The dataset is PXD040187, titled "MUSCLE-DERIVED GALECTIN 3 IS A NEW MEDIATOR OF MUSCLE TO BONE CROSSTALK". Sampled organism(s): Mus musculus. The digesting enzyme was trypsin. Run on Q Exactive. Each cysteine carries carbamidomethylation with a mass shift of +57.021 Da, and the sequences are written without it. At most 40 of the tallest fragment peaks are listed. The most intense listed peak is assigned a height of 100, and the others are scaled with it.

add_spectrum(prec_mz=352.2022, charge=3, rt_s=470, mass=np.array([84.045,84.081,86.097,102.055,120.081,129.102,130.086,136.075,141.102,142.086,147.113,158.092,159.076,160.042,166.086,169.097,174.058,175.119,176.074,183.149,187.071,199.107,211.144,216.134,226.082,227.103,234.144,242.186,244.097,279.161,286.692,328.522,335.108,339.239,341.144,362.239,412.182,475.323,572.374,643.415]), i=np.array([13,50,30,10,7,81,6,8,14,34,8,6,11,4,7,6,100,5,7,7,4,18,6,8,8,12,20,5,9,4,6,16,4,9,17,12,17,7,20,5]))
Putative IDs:
1. APENAPLKSK - 99%
Modified residues: none
Calculated monoisotopic mass: 1053.5819 Da
Precursor mass error: +2.8 ppm
Explained intensity: 57%
Bonds covered: 8 of 9
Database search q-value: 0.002
Cleavage: one end was not made by the enzyme
Ion assignments:
ion	m/z
y1 +K	147.113
y2 +S	234.144
y3 +K	362.239
y4 +L	475.323
y5 +P	572.374
y5 2+	286.692
y6 +A	643.415
y9 3+ +PEN	328.522
b2 +AP	169.097
b4 +EN	412.182
y1-H2O	129.102
y1-NH3	130.086
y2-H2O	216.134
a2	141.102
int(PLK)	339.239
int(PEN)	341.144
immonium E-H2O	84.045
immonium K-NH3	84.081
immonium L/I	86.097
immonium E	102.055